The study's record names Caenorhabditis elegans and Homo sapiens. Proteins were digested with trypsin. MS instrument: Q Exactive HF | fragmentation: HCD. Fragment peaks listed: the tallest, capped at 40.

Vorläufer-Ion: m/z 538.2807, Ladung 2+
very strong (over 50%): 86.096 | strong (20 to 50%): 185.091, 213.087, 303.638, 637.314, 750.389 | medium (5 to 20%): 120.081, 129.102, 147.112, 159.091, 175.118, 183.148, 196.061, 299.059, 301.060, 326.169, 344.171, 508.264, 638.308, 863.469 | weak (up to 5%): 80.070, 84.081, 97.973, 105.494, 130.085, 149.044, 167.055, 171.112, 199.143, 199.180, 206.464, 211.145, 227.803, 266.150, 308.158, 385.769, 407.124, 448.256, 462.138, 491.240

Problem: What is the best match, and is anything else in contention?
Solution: {"DPILEFWR": 0.99}

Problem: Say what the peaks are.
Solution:
* 175.12 = y1+
* 508.26 = y3+
* 637.31 = y4+
* 750.39 = y5+
* 863.47 = y6+
* 213.09 = b2+
* 326.17 = b3+
* 344.17 = y2-NH3+
* 491.24 = y3-NH3+
* 308.16 = b3-H2O+
* 185.09 = a2+
* 183.15 = internal-PI-CO
* 211.15 = internal-PI
* 86.10 = immonium L/I
* 120.08 = immonium F
* 159.09 = immonium W

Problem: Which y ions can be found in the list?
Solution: y1, y3, y4, y5 and y6.

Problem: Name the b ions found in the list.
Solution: b2 and b3.

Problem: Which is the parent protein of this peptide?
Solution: Mitochondrial 2-oxodicarboxylate carrier (SLC25A21, Q9BQT8, Homo sapiens), residues 202 to 209.

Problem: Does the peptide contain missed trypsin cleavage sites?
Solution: Zero missed sites.